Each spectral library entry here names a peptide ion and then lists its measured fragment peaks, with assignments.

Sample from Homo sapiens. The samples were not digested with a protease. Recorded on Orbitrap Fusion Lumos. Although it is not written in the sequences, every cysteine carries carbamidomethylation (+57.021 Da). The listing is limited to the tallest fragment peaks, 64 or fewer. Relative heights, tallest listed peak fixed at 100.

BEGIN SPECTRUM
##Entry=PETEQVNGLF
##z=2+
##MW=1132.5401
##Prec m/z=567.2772
mz[120.0807] = 27 [Imm-F]
mz[129.1018] = 7
mz[136.0753] = 8
mz[143.1175] = 6 [internal GL-CO]
mz[166.0863] = 49 [y1+]
mz[171.1125] = 6 [internal GL]
mz[172.0713] = 5 [internal NG]
mz[182.0806] = 4
mz[185.1644] = 10
mz[187.1438] = 6
mz[213.1595] = 11
mz[227.1019] = 5 [b2+]
mz[285.1552] = 9 [internal NGL]
mz[328.1505] = 5 [b3+]
mz[399.6837] = 4
mz[407.1324] = 4
mz[425.1077] = 4
mz[425.1430] = 4
mz[435.1280] = 11
mz[439.1394] = 5
mz[439.1815] = 6 [b4-H2O+]
mz[449.1233] = 4
mz[453.1382] = 7
mz[457.1487] = 11
mz[457.1898] = 8 [b4+]
mz[467.1341] = 9
mz[474.2191] = 6
mz[485.1438] = 18
mz[485.1797] = 7
mz[488.1694] = 4
mz[503.1541] = 21
mz[513.1384] = 6
mz[513.1757] = 7
mz[522.6260] = 5
mz[531.1472] = 11
mz[553.7536] = 5
mz[558.1379] = 5
mz[580.3297] = 5
mz[585.2495] = 32 [b5+]
mz[684.3129] = 20 [b6+]
mz[739.2913] = 7
mz[798.3577] = 6 [b7+]
mz[807.3255] = 5
mz[807.4552] = 15
mz[820.3464] = 7
mz[827.3854] = 5 [a8+]
mz[837.3757] = 11 [b8-H2O+]
mz[838.3569] = 14 [b8-NH3+]
mz[843.0057] = 5
mz[855.3836] = 100 [b8+]
mz[920.5395] = 29
mz[923.4461] = 9
mz[940.4764] = 10 [a9+]
mz[951.5479] = 7
mz[968.4686] = 5 [b9+]
mz[1019.3676] = 11
mz[1019.8451] = 6
mz[1020.0209] = 7
mz[1020.1384] = 7
mz[1025.1029] = 6
mz[1079.2489] = 13
mz[1088.4283] = 11
mz[1108.8622] = 6
mz[1132.4478] = 27
END SPECTRUM
Estimated confidence: 99%

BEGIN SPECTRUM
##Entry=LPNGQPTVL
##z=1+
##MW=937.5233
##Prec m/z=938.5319
mz[100.7417] = 3
mz[101.0708] = 3 [Imm-Q]
mz[101.1836] = 3
mz[104.8794] = 3
mz[107.0919] = 2
mz[110.0710] = 5
mz[115.2177] = 3
mz[118.4615] = 3
mz[120.0805] = 5
mz[129.1018] = 12
mz[137.8011] = 4
mz[149.0362] = 8
mz[149.0423] = 5
mz[149.0553] = 14
mz[149.0614] = 8
mz[149.0677] = 6
mz[149.0739] = 8
mz[156.0591] = 5
mz[171.1125] = 7
mz[172.3007] = 4
mz[181.0966] = 15
mz[183.1485] = 12 [a2+]
mz[199.1071] = 19
mz[211.1436] = 13 [b2+]
mz[212.1023] = 14
mz[225.3281] = 5
mz[231.1694] = 15 [y2+]
mz[269.1233] = 20 [internal PNG]
mz[271.3860] = 6
mz[280.1650] = 16 [internal PTV-H2O]
mz[280.2182] = 5
mz[286.1505] = 14
mz[298.1745] = 16 [internal PTV]
mz[300.1295] = 20 [internal NGQ]
mz[310.9731] = 6
mz[369.1873] = 14
mz[380.1549] = 20
mz[382.2083] = 32 [b4+]
mz[383.2285] = 6
mz[397.1818] = 100 [internal PNGQ]
mz[399.2341] = 93
mz[411.2570] = 10 [y4-H2O+]
mz[429.2697] = 67 [y4+]
mz[434.8233] = 9
mz[448.2171] = 9
mz[465.2452] = 12
mz[482.2709] = 24 [a5+]
mz[492.2549] = 7 [b5-H2O+]
mz[493.2392] = 17 [b5-NH3+]
mz[510.2657] = 88 [b5+]
mz[533.7624] = 7
mz[607.3193] = 8 [b6+]
mz[649.3322] = 7
mz[666.3515] = 9
mz[673.3305] = 9
mz[708.3623] = 9 [b7+]
mz[766.2026] = 11
mz[807.4346] = 12 [b8+]
mz[825.4468] = 24 [y8+]
END SPECTRUM
Estimated confidence: 99%

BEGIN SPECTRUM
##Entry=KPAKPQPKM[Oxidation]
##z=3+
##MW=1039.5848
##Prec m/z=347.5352
mz[101.1071] = 3 [a1+]
mz[101.7494] = 2
mz[110.0714] = 18
mz[123.2227] = 3
mz[129.1021] = 100
mz[131.0157] = 5
mz[134.3654] = 3
mz[136.0612] = 6
mz[141.1016] = 14
mz[142.8143] = 3
mz[142.8660] = 3
mz[149.6783] = 3
mz[151.4340] = 3
mz[155.1174] = 3
mz[161.0021] = 6
mz[166.0532] = 12 [y1+]
mz[169.0969] = 9
mz[176.9694] = 7
mz[183.9848] = 4
mz[191.9535] = 23
mz[193.9634] = 14
mz[193.9956] = 5
mz[200.1388] = 18
mz[200.9286] = 4
mz[209.9646] = 88
mz[225.9775] = 7
mz[226.1180] = 8
mz[226.1545] = 35 [b2+]
mz[227.9752] = 30
mz[241.9728] = 11
mz[243.9515] = 5
mz[254.9433] = 6
mz[269.9675] = 59
mz[283.5033] = 7
mz[287.9414] = 14
mz[287.9786] = 11
mz[294.1471] = 8 [y2+]
mz[297.1915] = 8 [b3+]
mz[304.6777] = 6
mz[308.6593] = 8 [y5++]
mz[323.5379] = 5
mz[327.2018] = 22 [y3-CH4SO+]
mz[333.2108] = 5
mz[340.7069] = 6 [y6-CH4SO++]
mz[354.2116] = 4 [internal KPQ]
mz[354.9297] = 14
mz[372.7071] = 9 [y6++]
mz[374.2286] = 14 [b7++]
mz[391.2000] = 74 [y3+]
mz[408.2257] = 5 [y7++]
mz[497.5687] = 6
mz[522.3008] = 11 [internal PAKPQ]
mz[552.3141] = 7 [y5-CH4SO+]
mz[594.3477] = 6
mz[616.3119] = 48 [y5+]
mz[649.0115] = 6
mz[683.6769] = 6
mz[744.4016] = 12 [y6+]
mz[751.4382] = 8
mz[815.4467] = 21 [y7+]
mz[848.4948] = 29 [y8-CH4SO+]
mz[912.4962] = 48 [y8+]
mz[994.5797] = 31
mz[1021.3370] = 8
END SPECTRUM
Estimated confidence: 99%

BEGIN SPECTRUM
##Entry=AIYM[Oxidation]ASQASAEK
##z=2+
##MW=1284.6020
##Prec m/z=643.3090
mz[104.0705] = 1
mz[109.5258] = 1
mz[123.1119] = 1
mz[129.1021] = 20 [y1-H2O+]
mz[130.0860] = 1 [y1-NH3+]
mz[136.0756] = 19 [Imm-Y]
mz[144.0842] = 1
mz[147.1126] = 3 [y1+]
mz[157.1331] = 25 [a2+]
mz[163.5334] = 1
mz[166.4410] = 1
mz[178.1519] = 4
mz[185.1282] = 11 [b2+]
mz[192.1083] = 1
mz[226.1543] = 5
mz[228.8732] = 2
mz[230.0803] = 12
mz[247.1066] = 2
mz[276.1556] = 3 [y2+]
mz[289.2006] = 2
mz[296.1857] = 2
mz[311.1049] = 12 [internal YM[Oxidation]]
mz[338.5048] = 2
mz[348.1905] = 7 [b3+]
mz[376.0976] = 2
mz[382.1423] = 5 [internal YM[Oxidation]A]
mz[398.0121] = 2
mz[406.8090] = 2
mz[434.2225] = 7 [y4+]
mz[437.7157] = 2
mz[461.2111] = 2
mz[495.2257] = 3 [b4+]
mz[505.2608] = 5 [y5+]
mz[542.7363] = 4 [y10-NH3++]
mz[551.7476] = 3
mz[563.8311] = 2
mz[566.2655] = 2 [b5+]
mz[594.2836] = 4
mz[603.8038] = 4
mz[607.1511] = 3
mz[611.8101] = 2
mz[625.0700] = 3
mz[629.8221] = 6
mz[633.3185] = 4 [y6+]
mz[633.8350] = 6
mz[634.8155] = 10
mz[658.7815] = 3
mz[676.8965] = 3
mz[693.8282] = 3
mz[720.3497] = 30 [y7+]
mz[724.7131] = 3
mz[791.3887] = 64 [y8+]
mz[874.4277] = 8 [y9-CH4SO+]
mz[877.4681] = 3
mz[938.4222] = 44 [y9+]
mz[1037.4884] = 36 [y10-CH4SO+]
mz[1101.4897] = 100 [y10+]
mz[1111.9360] = 3
mz[1156.5970] = 20
mz[1221.6085] = 16
END SPECTRUM
Estimated confidence: 99%

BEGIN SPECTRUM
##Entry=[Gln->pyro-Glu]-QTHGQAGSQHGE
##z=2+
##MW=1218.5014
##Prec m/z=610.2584
mz[110.0712] = 5 [Imm-H]
mz[149.0347] = 1
mz[149.0438] = 2
mz[149.0640] = 2
mz[178.1488] = 3
mz[239.0937] = 2
mz[299.0606] = 1
mz[342.1394] = 6 [y3+]
mz[350.1445] = 6 [b3+]
mz[355.0682] = 10
mz[373.0768] = 1
mz[407.1659] = 3 [b4+]
mz[415.0334] = 2
mz[434.1017] = 1
mz[488.5579] = 1
mz[494.2213] = 4
mz[507.2314] = 1 [a5+]
mz[535.2228] = 5 [b5+]
mz[592.2463] = 3
mz[592.7381] = 2
mz[601.2521] = 4 [precursor-H2O++]
mz[601.7455] = 7 [precursor-NH3++]
mz[606.2640] = 6 [b6+]
mz[607.5494] = 1
mz[614.2512] = 4 [y6+]
mz[663.2866] = 2 [b7+]
mz[685.2880] = 7 [y7+]
mz[860.3569] = 4 [b9-H2O+]
mz[870.3661] = 12 [y9+]
mz[878.3712] = 5 [b9+]
mz[907.0296] = 1
mz[912.5257] = 1
mz[1007.4256] = 6 [y10+]
mz[1015.4296] = 10 [b10+]
mz[1072.4525] = 7 [b11+]
mz[1219.5049] = 100 [precursor+]
END SPECTRUM
Estimated confidence: 99%